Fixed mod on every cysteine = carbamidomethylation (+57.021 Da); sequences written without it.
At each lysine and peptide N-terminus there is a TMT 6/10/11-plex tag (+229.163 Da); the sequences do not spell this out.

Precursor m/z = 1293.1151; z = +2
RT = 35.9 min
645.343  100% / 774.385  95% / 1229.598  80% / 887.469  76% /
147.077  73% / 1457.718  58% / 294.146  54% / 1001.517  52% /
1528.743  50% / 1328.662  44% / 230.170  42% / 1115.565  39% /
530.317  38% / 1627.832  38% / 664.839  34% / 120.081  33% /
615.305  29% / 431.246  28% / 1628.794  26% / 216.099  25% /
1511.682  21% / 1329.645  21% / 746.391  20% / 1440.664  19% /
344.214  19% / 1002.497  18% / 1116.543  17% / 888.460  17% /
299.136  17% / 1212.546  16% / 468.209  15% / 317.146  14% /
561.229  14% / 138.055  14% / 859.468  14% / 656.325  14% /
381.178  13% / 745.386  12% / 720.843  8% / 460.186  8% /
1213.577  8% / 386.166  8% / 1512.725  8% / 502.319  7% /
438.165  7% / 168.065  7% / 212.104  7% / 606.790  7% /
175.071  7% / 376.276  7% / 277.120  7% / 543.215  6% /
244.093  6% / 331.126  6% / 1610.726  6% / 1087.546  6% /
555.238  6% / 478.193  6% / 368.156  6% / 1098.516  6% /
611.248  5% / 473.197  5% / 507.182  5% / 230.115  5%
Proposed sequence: NSVDELNNNVEAVSQTSSSSFQ, 99%
Modified residues: only the fixed ones; Elemental formula: C103[13C]4H170N29[15N]O44; Precursor error: +2.5 ppm; Share of listed intensity explained: 73%; Bond coverage: 18 of 21; Source protein: Fibrinogen beta chain (FGB, P02675); Location: 125-146; Protein's organism: Homo sapiens; Residues the ladder does not order: S14-S17
Assigned peaks:
120.081,F immonium
147.077,y1
175.071,internal SS
212.104,internal QT-H2O
216.099,internal SQ
230.115,internal QT
230.170,whole tag
277.120,y2-NH3
294.146,y2
299.136,internal SQT-H2O
317.146,internal SQT
344.214,b1
381.178,y3
431.246,b2
468.209,y4
502.319,a3
530.317,b3
555.238,y5
645.343,b4
746.391,a5
774.385,b5
887.469,b6
1001.517,b7
1098.516,b8-NH3
1115.565,b8
1229.598,b9
1328.662,b10
1440.664,b11-NH3
1457.718,b11
1528.743,b12
1627.832,b13

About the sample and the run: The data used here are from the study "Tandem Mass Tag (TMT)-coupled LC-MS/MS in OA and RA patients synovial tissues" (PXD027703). The sample comes from Homo sapiens. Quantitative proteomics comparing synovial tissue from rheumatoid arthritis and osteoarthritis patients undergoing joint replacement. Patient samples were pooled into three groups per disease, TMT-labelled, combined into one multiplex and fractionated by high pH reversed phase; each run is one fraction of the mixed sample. Sample details: run type: fraction series; material: synovial tissue; mixed groups: rheumatoid arthritis pools and osteoarthritis pools; extract: high pH reversed-phase peptide fraction. Cleavage enzyme: trypsin. The peptide ions were fragmented by HCD; the mass spectrometer was Q Exactive.